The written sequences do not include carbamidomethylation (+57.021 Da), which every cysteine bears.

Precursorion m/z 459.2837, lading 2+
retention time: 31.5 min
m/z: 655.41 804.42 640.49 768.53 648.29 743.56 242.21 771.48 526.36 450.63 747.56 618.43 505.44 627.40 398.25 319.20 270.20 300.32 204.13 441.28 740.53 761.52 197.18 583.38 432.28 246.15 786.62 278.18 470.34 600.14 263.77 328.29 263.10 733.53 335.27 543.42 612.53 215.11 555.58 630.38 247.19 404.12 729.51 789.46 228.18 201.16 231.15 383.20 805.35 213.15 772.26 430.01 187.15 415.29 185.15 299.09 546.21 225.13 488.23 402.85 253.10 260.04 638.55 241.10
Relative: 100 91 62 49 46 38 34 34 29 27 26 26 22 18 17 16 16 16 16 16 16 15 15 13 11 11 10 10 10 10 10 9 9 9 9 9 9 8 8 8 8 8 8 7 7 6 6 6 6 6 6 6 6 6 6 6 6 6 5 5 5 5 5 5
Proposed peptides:
#1 RILSLGMK (prob. 98%)
Mods: none
Molecular formula: C40H76N12O10S
Monoisotopic mass: 916.5528 Da
Share of listed intensity explained: 25%
Precursor neutral mass: 916.553 Da
What each peak is: {"640.49": "b6", "648.29": "y6", "242.21": "a2", "771.48": "b7", "270.20": "b2", "761.52": "y7", "583.38": "b5", "278.18": "y2", "470.34": "b4", "335.27": "y3", "630.38": "y6-H2O", "383.20": "b3", "253.10": "b2-NH3"}

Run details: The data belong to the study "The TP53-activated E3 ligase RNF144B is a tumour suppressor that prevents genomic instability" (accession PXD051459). The sample derives from Mus musculus. Experimental condition: material: oncogene-expressing (E1A, HRas G12V) mouse embryonic fibroblasts; genotype: control shRNA (Renilla); medium: DMEM with 10% FBS. Proteins were subjected to digestion with trypsin. Precursors were fragmented using HCD; instrument: Orbitrap Eclipse. Expect fragment mass errors of up to 0.5 m/z.